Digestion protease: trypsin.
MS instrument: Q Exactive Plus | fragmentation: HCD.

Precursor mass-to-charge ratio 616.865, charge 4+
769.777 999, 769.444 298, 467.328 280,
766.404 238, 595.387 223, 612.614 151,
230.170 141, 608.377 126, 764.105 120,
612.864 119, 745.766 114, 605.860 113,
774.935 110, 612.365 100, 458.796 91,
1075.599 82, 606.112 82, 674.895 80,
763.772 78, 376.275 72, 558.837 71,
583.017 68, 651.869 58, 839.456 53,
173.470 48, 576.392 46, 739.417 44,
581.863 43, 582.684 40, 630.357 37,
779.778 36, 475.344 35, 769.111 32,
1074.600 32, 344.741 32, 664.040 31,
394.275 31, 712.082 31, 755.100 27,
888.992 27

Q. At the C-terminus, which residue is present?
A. Lysine (K).

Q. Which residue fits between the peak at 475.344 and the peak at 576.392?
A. Subtraction gives 101.048, which matches the residue mass of threonine (T) (101.048).

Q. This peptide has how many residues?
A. 14 amino acid residues.

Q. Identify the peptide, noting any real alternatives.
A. (tmt)-TK(tmt)VEAEGENDK(tmt)TVK(tmt) (99%)

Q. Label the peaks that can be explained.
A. {"467.328": "y4++", "766.404": "b10++", "612.614": "precursor-NH3++++", "230.170": "whole tag", "612.864": "precursor-NH3++++ 13C", "774.935": "y10++", "612.365": "precursor-H2O++++", "458.796": "b4++", "674.895": "y8++", "376.275": "y1+", "558.837": "b6++", "651.869": "b8++", "839.456": "y11++", "576.392": "y3+", "739.417": "y9++", "581.863": "y6++", "630.357": "b11+++", "475.344": "y2+", "344.741": "b2++", "664.040": "b12+++", "394.275": "b3++", "712.082": "y13+++", "888.992": "y12++"}

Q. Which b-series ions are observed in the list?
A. b2, b3, b4, b6, b8, b10, b11 and b12.

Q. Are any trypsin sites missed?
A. 2, after K2 and K11.